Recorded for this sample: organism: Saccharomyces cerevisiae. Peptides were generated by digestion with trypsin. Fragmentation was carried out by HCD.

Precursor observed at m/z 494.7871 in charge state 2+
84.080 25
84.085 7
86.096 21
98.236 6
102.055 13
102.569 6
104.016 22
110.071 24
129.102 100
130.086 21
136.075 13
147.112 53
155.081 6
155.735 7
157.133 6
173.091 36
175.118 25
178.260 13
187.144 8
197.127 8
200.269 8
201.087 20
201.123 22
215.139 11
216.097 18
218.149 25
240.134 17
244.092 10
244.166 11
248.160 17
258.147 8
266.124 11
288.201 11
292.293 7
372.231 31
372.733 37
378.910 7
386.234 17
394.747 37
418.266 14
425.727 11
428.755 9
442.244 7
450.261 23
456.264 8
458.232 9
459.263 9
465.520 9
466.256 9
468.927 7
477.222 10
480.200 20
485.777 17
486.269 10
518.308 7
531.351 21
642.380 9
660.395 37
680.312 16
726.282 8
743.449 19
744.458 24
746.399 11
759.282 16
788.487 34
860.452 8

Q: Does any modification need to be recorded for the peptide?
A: None to report.

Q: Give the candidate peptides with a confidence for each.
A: {"AEKELSLAK": 0.99}

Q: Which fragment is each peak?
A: 84.080 K-17 immonium; 86.096 L/I immonium; 102.055 E immonium; 129.102 y1-18; 130.086 y1-17; 147.112 y1; 173.091 a2; 201.087 b2; 201.123 y2-17; 218.149 y2; 386.234 y7-17^2; 394.747 y7^2; 418.266 y4; 450.261 y8-18^2; 459.263 y8^2; 485.777 p-18^2; 486.269 p-17^2; 531.351 y5; 642.380 y6-18; 660.395 y6; 788.487 y7

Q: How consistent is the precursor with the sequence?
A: -0.4 ppm, based on a calculated m/z of 494.7873.